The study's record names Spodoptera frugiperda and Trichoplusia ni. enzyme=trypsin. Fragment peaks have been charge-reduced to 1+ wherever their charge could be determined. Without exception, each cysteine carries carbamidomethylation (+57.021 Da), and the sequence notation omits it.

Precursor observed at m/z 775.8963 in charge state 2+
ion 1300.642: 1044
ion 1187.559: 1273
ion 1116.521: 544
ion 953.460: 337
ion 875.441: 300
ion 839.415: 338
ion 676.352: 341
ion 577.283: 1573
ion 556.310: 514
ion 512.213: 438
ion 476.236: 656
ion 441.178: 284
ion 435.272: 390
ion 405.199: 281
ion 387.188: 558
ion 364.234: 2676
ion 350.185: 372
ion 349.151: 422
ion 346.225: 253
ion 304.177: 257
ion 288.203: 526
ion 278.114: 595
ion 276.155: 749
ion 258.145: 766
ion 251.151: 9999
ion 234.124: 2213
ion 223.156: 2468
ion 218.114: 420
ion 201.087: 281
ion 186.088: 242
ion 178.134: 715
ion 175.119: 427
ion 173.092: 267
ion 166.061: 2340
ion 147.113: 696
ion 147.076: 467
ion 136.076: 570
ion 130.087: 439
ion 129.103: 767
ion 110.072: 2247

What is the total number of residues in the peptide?
13 amino acid residues.

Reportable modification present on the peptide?
No, none to report.

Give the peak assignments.
147.113 -> y1 +K | 276.155 -> y2 +E | 405.199 -> y3 +E | 476.236 -> y4 +A | 577.283 -> y5 +T | 676.352 -> y6 +V | 839.415 -> y7 +Y | 953.460 -> y8 +N | 1116.521 -> y9 +Y | 1187.559 -> y10 +A | 1300.642 -> y11 +I | 251.151 -> b2 +LH | 364.234 -> b3 +I | 435.272 -> b4 +A | 875.441 -> b7 +YNY | 129.103 -> y1-H2O | 130.087 -> y1-NH3 | 258.145 -> y2-H2O | 387.188 -> y3-H2O | 346.225 -> b3-H2O | 223.156 -> a2 | 173.092 -> TA internal | 201.087 -> AE internal | 278.114 -> YN internal | 349.151 -> AYN internal | 441.178 -> YNY internal | 512.213 -> AYNY internal | 110.072 -> immonium H | 136.076 -> immonium Y

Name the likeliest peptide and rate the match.
LHIAYNYVTAEEK, 99%

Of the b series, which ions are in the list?
b2, b3, b4 and b7.

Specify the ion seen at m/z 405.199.
The peak at m/z 405.199 comes from y3, that is, the last 3 residues (EEK), charge 1+.

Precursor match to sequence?
From the calculated m/z, 775.8961, an error of +0.3 ppm follows.

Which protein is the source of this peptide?
Structural maintenance of chromosomes protein (LOC118275639, A0A9R0DDT6, Spodoptera frugiperda), residues 233 to 245.